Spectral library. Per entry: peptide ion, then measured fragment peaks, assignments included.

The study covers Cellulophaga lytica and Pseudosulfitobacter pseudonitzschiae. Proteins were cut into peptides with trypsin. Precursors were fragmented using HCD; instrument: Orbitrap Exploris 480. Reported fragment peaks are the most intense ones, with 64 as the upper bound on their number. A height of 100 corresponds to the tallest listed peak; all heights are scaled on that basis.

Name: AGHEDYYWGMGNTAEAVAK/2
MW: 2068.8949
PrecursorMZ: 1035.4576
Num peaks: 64
110.071 31 imm(H)
129.102 13 y_1-18
147.113 16 y_1
218.150 40 y_2
248.115 9 b_3-18
266.125 59 b_3
267.102 6
317.218 24 y_3
367.173 13 a_4
382.137 10 HED internal
388.255 33 y_4
395.168 46 b_4
492.184 15 b_5-18
510.195 64 b_5
517.297 16 y_5
545.199 6 HEDY internal
588.338 13 y_6
627.253 13
628.243 8 DYYW internal
645.263 25 a_6
655.248 13 b_6-18
673.258 84 b_6
689.387 11 y_7
708.266 7
732.300 6
732.785 8 b_13-18^2
733.290 10 b_13-18^2 M+1
741.791 11 b_13^2
768.304 6 b_14-18^2
768.802 8 b_14-17^2
777.313 6 b_14^2
808.327 24 a_7
814.330 7
818.313 10 b_7-18
833.324 10 b_15-17^2
836.322 89 b_7
841.833 11 b_15^2
842.324 10
860.452 36 y_9
877.355 8 b_16^2
877.852 11 b_16^2 M+1
962.921 6 y_17-17^2
971.423 25 y_17^2
978.404 6
991.487 19 y_10
994.401 14 a_8
1017.447 7
1022.402 54 b_8
1026.453 14 parent-18^2
1026.953 29 parent-17^2
1027.438 12
1048.510 100 y_11
1079.421 21 b_9
1210.464 22 b_10
1234.591 84 y_12
1267.487 6 b_11
1381.519 7 b_12
1397.654 42 y_13
1560.719 16 y_14
1675.749 14 y_15
1676.742 17 y_15 M+1
1753.714 6
1804.803 6 y_16
1805.797 9 y_16 M+1
ID confidence: secure, 99%

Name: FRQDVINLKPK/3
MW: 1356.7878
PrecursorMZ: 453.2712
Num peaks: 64
110.072 3
120.081 8 imm(F)
129.102 44 y_1-18
130.086 4 y_1-17
136.076 7
143.118 2
147.113 7 y_1
173.129 21
175.120 4
187.145 3
199.181 6
200.140 9 IN-28 internal
201.123 3
226.156 6 y_2-18
228.135 14 IN internal
242.187 5 LK internal
244.166 28 y_2
245.165 2
250.119 7
274.135 24 b_4^2
287.151 3 b_2-17
294.182 2
304.177 4 b_2
309.672 30
323.669 3 b_5^2
339.204 4
340.180 2
341.218 4 INL internal
356.229 4 NLK internal
356.739 4 y_6^2
366.216 2
372.260 10 y_3
432.236 3 b_3
447.587 4
447.920 5
475.280 2
485.345 11 y_4
490.771 2
492.756 2
522.265 2
530.237 3 b_4-17
547.263 89 b_4
579.277 7
582.367 11 y_5-17
599.388 46 y_5
604.354 3
606.346 2 b_10^2
610.359 3
618.331 5
646.189 2
646.331 100 b_5
646.476 2
661.313 2
678.377 2
679.355 4
695.446 4 y_6-17
712.473 12 y_6
731.423 3 a_6
759.416 12 b_6
779.408 5
793.392 2
873.452 6 b_7
880.456 7
920.482 2
ID confidence: secure, 99%

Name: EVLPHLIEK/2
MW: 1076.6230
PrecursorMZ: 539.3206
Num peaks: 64
102.055 4 a_1
110.071 6 imm(H)
120.081 3
129.102 11 y_1-18
130.086 7 y_1-17
136.076 3
147.113 12 y_1
157.134 2
159.113 9
175.119 5
183.113 10
185.165 3
187.107 2
187.143 2
201.123 51 a_2
211.108 10 b_2-18
215.139 4
224.103 14
229.118 45 b_2
235.119 17 PH internal
240.134 2
244.166 2
251.150 3 HL internal
258.145 5 y_2-18
272.105 4
276.156 6 y_2
300.101 14
320.195 10 y_5^2
324.192 3 b_3-18
342.203 3 b_3
348.203 10 LPH internal
368.722 41 y_6^2
389.240 6 y_3
389.709 3
392.229 4
405.209 6
425.263 14 y_7^2
433.293 3
461.288 13 LPHL internal
493.275 2 HLIE internal
502.324 14 y_4
515.256 5
517.317 3
518.295 6
530.315 26 parent-18^2
558.303 5 b_5-18
574.368 3
590.330 12 PHLIE internal
608.339 2
639.383 17 y_5
671.390 6 b_6-18
681.357 19
703.413 3
718.424 5 y_6-18
721.402 4
736.436 100 y_6
778.410 21
784.470 4 b_7-18
831.509 3 y_7-18
849.521 24 y_7
875.435 3
892.465 11
913.516 5 b_8-18
931.529 3 b_8
ID confidence: secure, 99%

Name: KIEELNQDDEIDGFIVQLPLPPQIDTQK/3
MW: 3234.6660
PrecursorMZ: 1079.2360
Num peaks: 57
101.071 3 imm(Q)
120.081 15 imm(F)
126.297 4
129.092 3
129.102 16 y_1-18
159.092 4
173.876 3
183.150 5
197.129 4
213.161 5 IV internal
214.156 5
228.135 10 LN internal
341.216 6
463.751 33 y_8^2
491.244 4 y_4
500.273 4 b_4
551.280 5
568.822 9 y_10^2
613.353 7 b_5
625.363 5 y_11^2
625.853 3
633.330 6
741.837 4 b_13-17^2
742.336 6 b_13-17^2 M+1
750.347 13 b_13^2
801.386 5
809.884 7
810.386 8
815.376 6 b_14-17^2
816.394 4
823.880 19 b_14^2
825.362 4
829.453 7 y_7
855.461 5 b_7
873.418 4
880.931 7
908.482 5 y_8-18
926.498 82 y_8
929.962 6 b_16^2
940.417 4
998.809 4
1005.527 4
1039.580 6 y_9
1050.524 8 b_18^2
1073.840 6
1124.487 4
1136.629 100 y_10
1214.570 9 b_10
1238.614 4
1249.716 11 y_11
1265.649 14
1327.645 9 b_11
1377.745 4
1499.701 6 b_13
1500.713 6 b_13 M+1
1646.766 8 b_14
1759.844 5 b_15
ID confidence: secure, 99%

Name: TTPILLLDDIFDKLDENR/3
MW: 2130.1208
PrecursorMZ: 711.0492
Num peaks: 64
120.081 4 imm(F)
129.103 5
130.086 17
157.097 10
175.107 24 a_2
183.149 60 PI-28 internal
185.092 2 b_2-18
199.181 8 IL-28 internal
203.103 20 b_2
211.144 42 PI internal
211.168 3
227.176 9 IL internal
282.146 4 b_3-18
289.162 9 y_2
324.228 30 PIL internal
344.147 6 LDD internal
387.709 5 y_6^2
409.319 5
413.239 3 b_4
418.205 12 y_3
429.236 3
437.314 14 PILL internal
438.310 3
445.224 2 y_7^2
455.286 3 LLLD internal
457.233 5 LLDD internal
518.758 5 y_8^2
533.232 12 y_4
542.321 3
550.397 3 PILLL internal
570.316 6
575.299 7 y_9^2
632.812 10 y_10^2
643.683 29 y_16^3
646.314 12 y_5
665.421 5 PILLLD internal
681.822 2
690.336 21
690.701 8
737.859 3 y_12-18^2
746.868 39 y_12^2
774.411 15 y_6
780.448 8
794.420 2
794.911 2
803.411 48 y_13^2
850.946 3 y_14-18^2
851.458 2
859.954 100 y_14^2
889.439 13 y_7
893.530 3
916.495 19 y_15^2
956.508 3 y_16-17^2
965.021 39 y_16^2
1036.503 25 y_8
1149.598 7 y_9
1155.658 3
1264.623 10 y_10
1379.640 14 y_11
1381.654 3
1396.829 2
1492.729 12 y_12
1605.856 2
1606.807 2
ID confidence: secure, 99%